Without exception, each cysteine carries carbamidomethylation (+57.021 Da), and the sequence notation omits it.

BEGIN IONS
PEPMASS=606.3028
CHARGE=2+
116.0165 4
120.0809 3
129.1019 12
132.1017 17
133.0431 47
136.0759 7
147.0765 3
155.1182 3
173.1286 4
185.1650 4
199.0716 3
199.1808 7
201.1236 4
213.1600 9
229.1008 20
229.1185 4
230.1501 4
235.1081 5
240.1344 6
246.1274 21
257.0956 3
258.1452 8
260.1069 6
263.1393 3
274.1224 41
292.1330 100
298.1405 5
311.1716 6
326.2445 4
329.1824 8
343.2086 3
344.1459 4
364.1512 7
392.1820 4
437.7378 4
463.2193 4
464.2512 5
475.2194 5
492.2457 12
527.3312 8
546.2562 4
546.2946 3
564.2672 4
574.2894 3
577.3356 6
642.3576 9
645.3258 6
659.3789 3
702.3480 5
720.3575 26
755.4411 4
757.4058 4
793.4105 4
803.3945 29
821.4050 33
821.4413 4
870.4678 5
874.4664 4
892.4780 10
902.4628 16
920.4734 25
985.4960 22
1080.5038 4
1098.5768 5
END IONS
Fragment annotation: 132.1017 [y1 +L]; 292.1330 [y2 +C]; 258.1452 [b2 +KE]; 329.1824 [b3 +A]; 492.2457 [b4 +Y]; 720.3575 [b6 +LD]; 821.4050 [b7 +T]; 920.4734 [b8 +V]; 1080.5038 [b9 +C]; 274.1224 [y2-H2O]; 240.1344 [b2-H2O]; 311.1716 [b3-H2O]; 475.2194 [b4-NH3]; 702.3480 [b6-H2O]; 803.3945 [b7-H2O]; 902.4628 [b8-H2O]; 230.1501 [a2]; 464.2512 [a4]; 793.4105 [a7]; 892.4780 [a8]; 173.1286 [internal TV-CO]; 201.1236 [internal TV]; 229.1185 [internal LD]; 235.1081 [internal AY]; 260.1069 [internal VC]; 364.1512 [internal EAY]; 392.1820 [internal YLD]; 463.2193 [internal AYLD]; 133.0431 [immonium C(cam)]; 136.0759 [immonium Y]
Top candidate: KEAYLDTVCL
Estimated confidence: near certain
Theoretical neutral mass: 1210.5904 Da
Share of listed intensity explained: 68%
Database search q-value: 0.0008
Organism: Caenorhabditis elegans
Measured neutral mass: 1210.591 Da
Order not fixed by the main ion series: K1-E2, L5-D6

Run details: The biological source of the sample is Caenorhabditis elegans. Meiotic nuclei isolated from young adults; anti-HA immunoprecipitation of SYP-4::HA, SDS-PAGE, in-gel trypsin or chymotrypsin digestion; nanoLC C18 (HSS T3) coupled to Orbitrap Fusion Lumos, positive mode, data-dependent MS/MS; Mascot search with phospho (STY). Experimental condition: strain: syp-4::ha(ie29); gfp::cosa-1(meIs8); genotype: HA-tagged SYP-4, GFP-tagged COSA-1; material: meiotic nuclei from germline; time: young adult (48 hours after L1); medium: peptone-enriched nematode growth medium with E. coli OP50; treatment: bait: anti-HA antibody (SYP-4::HA); extract: anti-HA immunoprecipitation, in-gel digestion. Proteolysis: chymotrypsin.